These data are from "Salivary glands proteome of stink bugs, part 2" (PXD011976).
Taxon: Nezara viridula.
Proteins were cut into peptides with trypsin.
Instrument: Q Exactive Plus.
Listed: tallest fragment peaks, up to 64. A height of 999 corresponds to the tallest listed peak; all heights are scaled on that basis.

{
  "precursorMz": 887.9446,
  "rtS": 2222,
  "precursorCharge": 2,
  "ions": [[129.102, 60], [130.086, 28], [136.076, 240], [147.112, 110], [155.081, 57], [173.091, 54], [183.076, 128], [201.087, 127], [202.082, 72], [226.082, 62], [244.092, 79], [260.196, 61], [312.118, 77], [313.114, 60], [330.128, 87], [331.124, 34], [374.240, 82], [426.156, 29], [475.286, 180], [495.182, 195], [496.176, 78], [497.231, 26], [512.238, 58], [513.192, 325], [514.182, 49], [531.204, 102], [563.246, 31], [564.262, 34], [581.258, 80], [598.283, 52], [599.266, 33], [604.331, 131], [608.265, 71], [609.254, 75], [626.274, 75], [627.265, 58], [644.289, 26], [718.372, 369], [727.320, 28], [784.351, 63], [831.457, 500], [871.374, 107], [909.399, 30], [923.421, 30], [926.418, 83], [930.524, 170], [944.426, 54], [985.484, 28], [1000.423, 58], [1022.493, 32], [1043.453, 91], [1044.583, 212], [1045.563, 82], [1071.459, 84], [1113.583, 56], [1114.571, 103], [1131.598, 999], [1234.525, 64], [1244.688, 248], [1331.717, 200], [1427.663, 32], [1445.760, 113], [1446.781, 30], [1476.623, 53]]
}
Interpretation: EAENSISNVLNETNLK, very strong, 99%
PTMs: none | Elemental formula: C73H123N21O30 | Precursor mass error: +0.1 ppm | Measured neutral mass: 1773.875 Da
Fragment annotation:
y1-H2O 129.102
y1-NH3 130.086
y1 147.112
a2 173.091
b2-H2O 183.076
b2 201.087
int. NS 202.082
int. EN-H2O 226.082
int. EN 244.092
y2 260.196
b3-H2O 312.118
int. ENS-H2O 313.114
b3 330.128
int. ENS 331.124
y3 374.240
b4-H2O 426.156
y4 475.286
b5-H2O 513.192
b5-NH3 514.182
b5 531.204
y5 604.331
b6-H2O 626.274
b6-NH3 627.265
b6 644.289
y6 718.372
y7 831.457
b9-H2O 926.418
y8 930.524
b9 944.426
y10-H2O 1113.583
y10-NH3 1114.571
y10 1131.598
y11 1244.688
y12 1331.717
y13 1445.760